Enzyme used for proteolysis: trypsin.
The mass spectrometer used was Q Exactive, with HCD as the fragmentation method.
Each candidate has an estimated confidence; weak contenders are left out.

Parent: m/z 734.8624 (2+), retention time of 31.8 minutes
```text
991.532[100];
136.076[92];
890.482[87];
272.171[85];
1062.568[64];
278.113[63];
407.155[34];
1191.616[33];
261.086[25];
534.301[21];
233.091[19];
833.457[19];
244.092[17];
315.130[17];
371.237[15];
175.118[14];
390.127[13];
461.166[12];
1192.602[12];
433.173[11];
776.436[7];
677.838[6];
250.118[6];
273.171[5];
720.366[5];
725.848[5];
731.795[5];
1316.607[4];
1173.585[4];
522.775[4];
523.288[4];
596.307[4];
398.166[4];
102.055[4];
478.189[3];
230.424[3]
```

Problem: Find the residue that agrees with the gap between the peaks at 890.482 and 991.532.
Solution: A gap of 101.050 fits threonine (T), residue mass 101.048.

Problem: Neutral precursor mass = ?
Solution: 1467.710 Da. Working: subtract the proton mass 1.00728 from the m/z, then multiply by 2.

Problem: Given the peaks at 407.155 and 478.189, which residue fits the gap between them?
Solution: It works out to 71.034, which fits alanine (A) (residue mass 71.037).

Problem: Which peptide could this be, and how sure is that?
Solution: YNEATGGK(gg)YVPR
Conf.: 99%

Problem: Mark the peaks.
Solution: 102.055: imm. E, 136.076: imm. Y, 175.118: y(1), 244.092: NE internal, 250.118: a(2), 261.086: b(2)-NH3, 272.171: y(2), 278.113: b(2), 315.130: NEA internal, 371.237: y(3), 390.127: b(3)-NH3, 407.155: b(3), 461.166: b(4)-NH3, 478.189: b(4), 522.775: y(9)-H2O²⁺, 534.301: y(4), 596.307: y(10)²⁺, 725.848: precursor-H2O²⁺, 776.436: y(5), 833.457: y(6), 890.482: y(7), 991.532: y(8), 1062.568: y(9), 1173.585: y(10)-H2O, 1191.616: y(10)

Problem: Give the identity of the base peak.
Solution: The ion y(8) gives the peak at m/z 991.532; it corresponds to the last 8 residues (TGGKYVPR), charge 1+.

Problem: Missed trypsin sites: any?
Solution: Zero missed sites.